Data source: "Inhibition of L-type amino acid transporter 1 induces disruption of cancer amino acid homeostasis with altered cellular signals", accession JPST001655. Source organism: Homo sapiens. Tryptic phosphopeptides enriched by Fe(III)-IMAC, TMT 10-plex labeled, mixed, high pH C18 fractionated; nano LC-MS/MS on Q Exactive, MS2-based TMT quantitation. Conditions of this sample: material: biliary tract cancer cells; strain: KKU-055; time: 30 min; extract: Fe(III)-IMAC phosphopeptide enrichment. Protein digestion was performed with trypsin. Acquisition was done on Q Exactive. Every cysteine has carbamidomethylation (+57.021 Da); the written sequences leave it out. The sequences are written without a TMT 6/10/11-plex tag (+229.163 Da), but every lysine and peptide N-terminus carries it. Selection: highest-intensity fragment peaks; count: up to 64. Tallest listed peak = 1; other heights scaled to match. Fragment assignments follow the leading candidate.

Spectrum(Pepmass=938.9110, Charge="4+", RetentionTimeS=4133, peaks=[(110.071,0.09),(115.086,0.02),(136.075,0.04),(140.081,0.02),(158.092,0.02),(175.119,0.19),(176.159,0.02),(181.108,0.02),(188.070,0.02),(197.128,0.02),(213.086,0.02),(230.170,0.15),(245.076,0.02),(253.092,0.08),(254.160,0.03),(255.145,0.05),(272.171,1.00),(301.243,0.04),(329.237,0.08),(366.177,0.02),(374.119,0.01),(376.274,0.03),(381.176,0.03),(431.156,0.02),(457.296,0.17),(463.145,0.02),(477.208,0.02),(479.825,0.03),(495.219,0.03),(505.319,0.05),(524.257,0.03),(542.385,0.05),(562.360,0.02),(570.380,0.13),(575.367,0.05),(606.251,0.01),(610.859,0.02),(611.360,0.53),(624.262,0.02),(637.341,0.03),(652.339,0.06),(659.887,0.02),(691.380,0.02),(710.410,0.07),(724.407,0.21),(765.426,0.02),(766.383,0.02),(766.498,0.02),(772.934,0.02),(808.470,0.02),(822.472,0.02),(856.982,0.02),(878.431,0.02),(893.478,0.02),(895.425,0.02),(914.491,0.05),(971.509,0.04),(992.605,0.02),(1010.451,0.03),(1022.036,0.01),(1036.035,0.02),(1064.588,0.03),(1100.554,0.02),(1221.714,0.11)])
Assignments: 175.12 = y1+ +R | 272.17 = y2+ +P | 524.26 = y4+ +HD | 637.34 = y5+ +I | 766.38 = y6+ +E | 895.43 = y7+ +E | 1010.45 = y8+ +D | 329.24 = b1+ +V | 457.30 = b2+ +Q | 570.38 = b3+ +I | 766.50 = b5+ +PV | 505.32 = b7++ +SR | 1221.71 = b9+ +PD | 611.36 = b9++ | 659.89 = b10++ +P | 724.41 = b11++ +E | 772.93 = b12++ +P | 822.47 = b13++ +V | 158.09 = y1-NH3+ | 254.16 = y2-H2O+ | 255.15 = y2-NH3+ | 992.61 = b7-NH3+ | 856.98 = b14-H3PO4++ | 914.49 = b15-H3PO4++ | 971.51 = b16-H3PO4++ | 1036.04 = b17-H3PO4++ | 1100.55 = b18-H3PO4++ | 301.24 = a1+ | 542.39 = a3+ | 197.13 = internal PV | 213.09 = internal PD | 245.08 = internal ED | 253.09 = internal HD | 366.18 = internal IHD | 374.12 = internal EED | 495.22 = internal EIHD | 652.34 = internal PVSRPD | 110.07 = immonium H | 136.08 = immonium Y | 230.17 = whole tag
Rank 1: VQIPVSRPDPEPVS[Phospho]DNEEDSY[Phospho]DEEIHDPR
Assignment confidence: 0.75
Not ruled out: VQIPVSRPDPEPVS[Phospho]DNEEDS[Phospho]YDEEIHDPR (prob. 0.25)
The site of the modification is ambiguous.